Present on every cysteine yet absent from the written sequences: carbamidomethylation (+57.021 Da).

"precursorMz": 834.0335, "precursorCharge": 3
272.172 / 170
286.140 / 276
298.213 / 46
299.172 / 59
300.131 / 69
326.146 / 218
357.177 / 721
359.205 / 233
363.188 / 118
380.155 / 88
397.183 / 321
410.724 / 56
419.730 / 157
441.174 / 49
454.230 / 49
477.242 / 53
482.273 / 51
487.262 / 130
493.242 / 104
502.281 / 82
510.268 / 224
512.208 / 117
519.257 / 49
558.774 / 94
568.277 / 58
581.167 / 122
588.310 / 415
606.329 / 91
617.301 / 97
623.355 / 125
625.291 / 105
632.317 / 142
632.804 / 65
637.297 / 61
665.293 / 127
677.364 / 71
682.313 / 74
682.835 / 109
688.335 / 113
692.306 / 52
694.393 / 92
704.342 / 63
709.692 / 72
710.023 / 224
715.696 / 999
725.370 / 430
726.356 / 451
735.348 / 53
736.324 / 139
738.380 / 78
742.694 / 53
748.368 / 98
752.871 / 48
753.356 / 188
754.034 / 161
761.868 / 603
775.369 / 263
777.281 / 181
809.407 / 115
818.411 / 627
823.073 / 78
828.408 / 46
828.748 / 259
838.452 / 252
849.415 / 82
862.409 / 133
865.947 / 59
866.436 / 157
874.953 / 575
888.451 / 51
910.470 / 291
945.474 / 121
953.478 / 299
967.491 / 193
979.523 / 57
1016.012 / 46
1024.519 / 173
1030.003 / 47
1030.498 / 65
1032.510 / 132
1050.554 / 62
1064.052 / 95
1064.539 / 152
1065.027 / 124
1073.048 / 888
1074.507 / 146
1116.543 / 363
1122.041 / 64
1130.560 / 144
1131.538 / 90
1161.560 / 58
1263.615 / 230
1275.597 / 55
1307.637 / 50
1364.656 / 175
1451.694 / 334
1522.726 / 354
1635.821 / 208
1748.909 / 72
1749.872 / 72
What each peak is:
502.281,y4
617.301,y5 +D
688.335,y6 +A
775.369,y7 +S
888.451,y8 +L
945.474,y9 +G
1032.510,y10 +S
1161.560,y11 +E
1275.597,y12 +N
862.409,y16 2+
581.167,b4
777.281,b6 +PV
Call: CDW(diox)SPVPFGFNESGLSADAQQR
ID confidence: 40%
Runners-up: other (60%)
Observed mass: 2499.079 Da

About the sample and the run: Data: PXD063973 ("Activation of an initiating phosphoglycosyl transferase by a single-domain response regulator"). The sample under study is from Myxococcus xanthus DK 1622. The sample: strain: DK1622 background; material: cells. The digesting enzyme was trypsin. How were the spectra acquired? On Orbitrap Exploris 480, using HCD.